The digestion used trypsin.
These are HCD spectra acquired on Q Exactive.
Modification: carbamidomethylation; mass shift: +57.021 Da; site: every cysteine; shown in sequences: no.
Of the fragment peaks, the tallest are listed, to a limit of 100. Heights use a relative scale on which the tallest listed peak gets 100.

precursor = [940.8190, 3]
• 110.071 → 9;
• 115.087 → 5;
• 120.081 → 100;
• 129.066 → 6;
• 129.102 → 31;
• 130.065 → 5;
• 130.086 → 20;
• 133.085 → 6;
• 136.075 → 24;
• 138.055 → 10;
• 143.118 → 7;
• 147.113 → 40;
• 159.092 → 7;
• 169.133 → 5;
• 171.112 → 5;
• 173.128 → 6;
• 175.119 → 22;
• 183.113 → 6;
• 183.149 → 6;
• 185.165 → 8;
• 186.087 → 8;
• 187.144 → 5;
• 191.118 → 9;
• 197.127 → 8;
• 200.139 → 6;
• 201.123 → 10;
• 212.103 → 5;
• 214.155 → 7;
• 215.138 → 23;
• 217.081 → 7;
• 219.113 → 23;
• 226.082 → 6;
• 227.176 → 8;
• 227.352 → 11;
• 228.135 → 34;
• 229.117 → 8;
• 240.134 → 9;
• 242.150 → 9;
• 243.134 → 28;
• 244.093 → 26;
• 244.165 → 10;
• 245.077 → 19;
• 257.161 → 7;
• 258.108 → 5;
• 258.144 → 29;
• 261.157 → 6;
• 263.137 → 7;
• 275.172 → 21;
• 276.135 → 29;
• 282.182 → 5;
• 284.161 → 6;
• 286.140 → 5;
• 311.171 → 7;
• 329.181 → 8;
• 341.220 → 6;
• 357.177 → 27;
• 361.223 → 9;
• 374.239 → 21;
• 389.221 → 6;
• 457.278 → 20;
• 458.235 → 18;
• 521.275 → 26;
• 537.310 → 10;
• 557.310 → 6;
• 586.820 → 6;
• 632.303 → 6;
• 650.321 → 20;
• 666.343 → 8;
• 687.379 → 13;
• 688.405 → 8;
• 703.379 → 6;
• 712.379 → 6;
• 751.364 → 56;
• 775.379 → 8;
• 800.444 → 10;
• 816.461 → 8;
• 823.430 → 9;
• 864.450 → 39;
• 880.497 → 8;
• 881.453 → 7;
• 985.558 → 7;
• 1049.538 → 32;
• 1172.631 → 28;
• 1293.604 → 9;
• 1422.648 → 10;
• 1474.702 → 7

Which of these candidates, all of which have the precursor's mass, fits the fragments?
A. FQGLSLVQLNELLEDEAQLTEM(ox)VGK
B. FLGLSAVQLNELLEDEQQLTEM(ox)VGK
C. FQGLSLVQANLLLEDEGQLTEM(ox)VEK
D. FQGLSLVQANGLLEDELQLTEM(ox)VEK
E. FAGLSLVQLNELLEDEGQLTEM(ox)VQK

Candidate E.

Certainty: confident, 99%
Annotation: 120.081 -> Imm-F; 129.066 -> AG internal; 129.102 -> y1-18; 130.086 -> y1-17; 143.118 -> GL-28 internal; 147.113 -> y1; 171.112 -> GL internal; 173.128 -> LS-28 internal; 183.113 -> LS-18 internal; 186.087 -> GQ internal; 187.144 -> LT-28 internal; 191.118 -> a2; 197.127 -> LT-18 internal; 200.139 -> VQ-28 internal; 201.123 -> LS internal; 214.155 -> QL-28 internal; 215.138 -> LT internal; 217.081 -> ED-28 internal; 219.113 -> b2; 226.082 -> NE-18 internal; 227.176 -> LL internal; 228.135 -> VQ internal; 242.150 -> QL internal; 243.134 -> EL internal; 244.093 -> NE internal; 245.077 -> ED internal; 257.161 -> y2-18; 258.144 -> y2-17; 275.172 -> y2; 276.135 -> b3; 329.181 -> AGLS internal; 341.220 -> LVQ internal; 357.177 -> LNE internal; 361.223 -> a4; 374.239 -> y3; 389.221 -> b4; 457.278 -> y4-64; 458.235 -> b5-18; 521.275 -> y4; 632.303 -> y5-18; 650.321 -> y5; 688.405 -> b7; 751.364 -> y6; 816.461 -> b8; 864.450 -> y7; 1049.538 -> y9; 1172.631 -> b11; 1293.604 -> y11; 1422.648 -> y12